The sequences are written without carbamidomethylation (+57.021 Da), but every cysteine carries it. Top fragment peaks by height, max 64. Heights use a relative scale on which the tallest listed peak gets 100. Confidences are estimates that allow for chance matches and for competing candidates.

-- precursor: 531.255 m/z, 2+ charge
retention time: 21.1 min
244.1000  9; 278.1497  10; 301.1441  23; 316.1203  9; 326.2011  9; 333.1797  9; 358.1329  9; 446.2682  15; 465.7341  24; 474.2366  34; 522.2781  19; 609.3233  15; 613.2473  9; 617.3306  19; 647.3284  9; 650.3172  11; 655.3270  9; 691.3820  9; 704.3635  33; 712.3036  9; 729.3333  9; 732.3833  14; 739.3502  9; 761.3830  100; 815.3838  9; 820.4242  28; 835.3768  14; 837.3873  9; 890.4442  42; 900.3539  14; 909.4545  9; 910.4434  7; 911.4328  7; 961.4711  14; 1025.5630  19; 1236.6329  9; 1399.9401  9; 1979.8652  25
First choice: GGWGSGNLGTR
Conf.: 99%
Molecular formula: C44H68N16O15; Intensity explained: 35%; Bonds covered: 6 of 10; Residues whose order the peaks leave open: G6-N7, G9-R11
Peak identities:
244.1000  9 (unassigned); 278.1497  10 (unassigned); 301.1441  23 (unassigned); 316.1203  9 (int(GSGN)); 326.2011  9 (unassigned); 333.1797  9 (unassigned); 358.1329  9 (unassigned); 446.2682  15 (y4); 465.7341  24 (unassigned); 474.2366  34 (y9++); 522.2781  19 (unassigned); 609.3233  15 (unassigned); 613.2473  9 (unassigned); 617.3306  19 (y6); 647.3284  9 (unassigned); 650.3172  11 (unassigned); 655.3270  9 (unassigned); 691.3820  9 (unassigned); 704.3635  33 (y7); 712.3036  9 (b8-NH3); 729.3333  9 (b8); 732.3833  14 (unassigned); 739.3502  9 (unassigned); 761.3830  100 (y8); 815.3838  9 (unassigned); 820.4242  28 (unassigned); 835.3768  14 (unassigned); 837.3873  9 (unassigned); 890.4442  42 (unassigned); 900.3539  14 (unassigned); 909.4545  9 (unassigned); 910.4434  7 (unassigned); 911.4328  7 (unassigned); 961.4711  14 (unassigned); 1025.5630  19 (unassigned); 1236.6329  9 (unassigned); 1399.9401  9 (unassigned); 1979.8652  25 (unassigned)

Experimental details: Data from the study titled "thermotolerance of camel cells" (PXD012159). Organism: Camelus dromedarius. Conditions of this sample: material: cells. The protein sample was treated with trypsin for digestion. The instrument was TripleTOF 5600.